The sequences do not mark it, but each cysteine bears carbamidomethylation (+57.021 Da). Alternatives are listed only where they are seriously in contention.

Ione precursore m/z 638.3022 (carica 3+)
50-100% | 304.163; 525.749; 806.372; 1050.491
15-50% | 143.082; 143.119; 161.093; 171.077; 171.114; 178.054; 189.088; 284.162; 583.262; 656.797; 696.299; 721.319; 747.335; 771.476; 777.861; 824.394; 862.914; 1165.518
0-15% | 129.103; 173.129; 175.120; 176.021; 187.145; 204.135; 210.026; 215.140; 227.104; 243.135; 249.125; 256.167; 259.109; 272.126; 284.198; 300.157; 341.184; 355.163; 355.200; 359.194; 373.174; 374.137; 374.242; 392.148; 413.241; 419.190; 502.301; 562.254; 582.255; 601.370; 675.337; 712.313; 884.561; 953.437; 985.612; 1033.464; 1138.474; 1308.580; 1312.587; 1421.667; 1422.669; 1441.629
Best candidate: STLGIEFDPEKNYDER, 0.99
PTMs: none
Chemical formula: C83H125N21O31
Calculated monoisotopic mass: 1911.8850 Da
Precursor error: -0.1 ppm
Explained intensity: 81%
Protein: Pyruvoyl-dependent arginine decarboxylase AaxB (speA, Q1PZS9)
Position in protein: 176-191
Neutral mass: 1911.885 Da
Specificity: one end was not made by the enzyme
Order not fixed by the main ion series: S1-T2
Fragment assignments:
175.120,y1 +R
304.163,y2 +E
419.190,y3 +D
582.255,y4 +Y
696.299,y5 +N
824.394,y6 +K
953.437,y7 +E
1050.491,y8 +P
525.749,y8^2
1165.518,y9 +D
583.262,y9^2
1312.587,y10 +F
656.797,y10^2
1441.629,y11 +E
721.319,y11^2
777.861,y12^2 +I
806.372,y13^2 +G
862.914,y14^2 +L
189.088,b2 +ST
359.194,b4 +LG
1033.464,y8-NH3
712.313,y11-H2O^2
171.077,b2-H2O
284.162,b3-H2O
341.184,b4-H2O
161.093,a2
143.119,internal LG-CO
171.114,internal LG
187.145,internal TL-CO
215.140,internal TL
227.104,internal PE
243.135,internal IE
284.198,internal LGI
300.157,internal GIE
355.200,internal PEK
374.137,internal EFD-H2O
392.148,internal EFD
413.241,internal LGIE
747.335,internal PEKNYD

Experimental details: Taxon: Candidatus Kuenenia stuttgartensis. Cell extract of the anammox bacterium Kuenenia stuttgartiensis strain CSTR1 was separated by size exclusion chromatography into 0.5 mL fractions. Each fraction and the crude extract were analysed by shotgun proteomics to map protein elution profiles. French press lysis, SEC (Superdex 200, 100 mM ammonium bicarbonate), GAPDH internal standard, DTT/IAA, trypsin digestion, C18 desalting, nano-LC-MS/MS on Orbitrap Fusion, 60 min gradient. Recorded for this sample: run type: fraction series; strain: CSTR1; material: cell extract; extract: size exclusion fraction F4 (0.5 mL); fraction: F4. The peptides come from proteins digested with trypsin. Recorded with HCD fragmentation (instrument: Orbitrap Fusion).